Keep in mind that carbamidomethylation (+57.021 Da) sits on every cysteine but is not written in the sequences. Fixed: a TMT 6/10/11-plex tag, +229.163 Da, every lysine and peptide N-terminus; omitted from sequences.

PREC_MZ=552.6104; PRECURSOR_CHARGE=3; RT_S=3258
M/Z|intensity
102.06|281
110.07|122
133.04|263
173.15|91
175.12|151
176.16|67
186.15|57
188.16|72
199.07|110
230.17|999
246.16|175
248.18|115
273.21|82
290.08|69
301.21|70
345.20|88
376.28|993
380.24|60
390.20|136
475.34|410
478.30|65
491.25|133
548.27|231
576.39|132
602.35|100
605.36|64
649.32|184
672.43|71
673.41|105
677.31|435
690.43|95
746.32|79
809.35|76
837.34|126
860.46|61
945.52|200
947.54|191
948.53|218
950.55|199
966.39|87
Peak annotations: 376.28 -> y1 +K, 475.34 -> y2 +V, 576.39 -> y3 +T, 690.43 -> y4 +N, 390.20 -> b1 +C, 491.25 -> b2 +T, 548.27 -> b3 +G, 677.31 -> b4 +E, 837.34 -> b5 +C, 966.39 -> b6 +E, 672.43 -> y4-H2O, 673.41 -> y4-NH3, 649.32 -> a4, 809.35 -> a5, 290.08 -> int. EC, 102.06 -> imm E, 133.04 -> imm C(cam), 230.17 -> cleaved tag
Call: CTGECENTVK
Probability correct: 0.99
Not ruled out: nothing close
PTMs: only the fixed ones
Monoisotopic mass: 1654.8060 Da
Mass error: +2.0 ppm
Bond coverage: 9 of 9
Protein: Submaxillary mucin-like protein (F6V6S5)
Taxon: Equus caballus
Order not shown by the fragments: none

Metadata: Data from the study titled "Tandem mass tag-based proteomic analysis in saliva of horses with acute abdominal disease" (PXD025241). Taxon: Equus caballus. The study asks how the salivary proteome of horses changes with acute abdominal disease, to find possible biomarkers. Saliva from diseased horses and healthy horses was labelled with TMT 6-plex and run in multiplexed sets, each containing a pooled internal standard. Conditions of this sample: material: saliva; mixed conditions: acute abdominal disease and healthy horses with pooled internal standard. Digest: trypsin. MS instrument: Q Exactive Plus.